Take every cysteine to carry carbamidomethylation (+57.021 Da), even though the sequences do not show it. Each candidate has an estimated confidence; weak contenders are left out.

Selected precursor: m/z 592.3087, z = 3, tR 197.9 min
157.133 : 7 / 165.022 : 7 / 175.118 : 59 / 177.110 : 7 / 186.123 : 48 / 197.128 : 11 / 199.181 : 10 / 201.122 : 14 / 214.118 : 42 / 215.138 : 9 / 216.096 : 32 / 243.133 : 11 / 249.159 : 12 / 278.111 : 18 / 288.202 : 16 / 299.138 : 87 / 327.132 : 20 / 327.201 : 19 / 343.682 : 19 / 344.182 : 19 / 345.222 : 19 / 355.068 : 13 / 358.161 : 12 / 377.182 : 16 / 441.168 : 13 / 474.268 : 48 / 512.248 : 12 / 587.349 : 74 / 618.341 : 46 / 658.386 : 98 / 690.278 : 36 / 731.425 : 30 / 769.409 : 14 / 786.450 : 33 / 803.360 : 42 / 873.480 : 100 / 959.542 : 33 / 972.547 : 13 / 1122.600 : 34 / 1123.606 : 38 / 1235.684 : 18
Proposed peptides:
1. M[Oxidation]ENLDALVSQALEAVR (90%)
Modified residues: oxidation on M1
Calculated mass: 1773.8931 Da
Share of listed intensity explained: 49%
Bond coverage: 9 of 15
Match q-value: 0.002
Fragment matches: 175.118 -> y1; 215.138 -> internal-LE-CO; 216.096 -> internal-SQ; 243.133 -> internal-LE; 345.222 -> y3; 474.268 -> y4; 587.349 -> y5; 658.386 -> y6; 690.278 -> b6; 769.409 -> y7-NH3; 786.450 -> y7; 803.360 -> b7; 873.480 -> y8; 972.547 -> y9
Further peaks fit a co-eluting peptide: YYNVIYDIIEDVKK, 3+, precursor 592.31. Ions: 327.132 -> b2; 618.341 -> y5; 731.425 -> y6; 959.542 -> y8; 1122.600 -> y9; 1235.684 -> y10

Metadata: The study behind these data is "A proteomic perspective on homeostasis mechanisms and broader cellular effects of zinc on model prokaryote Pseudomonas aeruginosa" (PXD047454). Source organism: Pseudomonas aeruginosa PAO1. The sample: material: cells; medium: M9 minimal medium; time: 16 h (mid-log phase). The peptides come from proteins digested with trypsin. The experiment used Q Exactive as its mass spectrometer.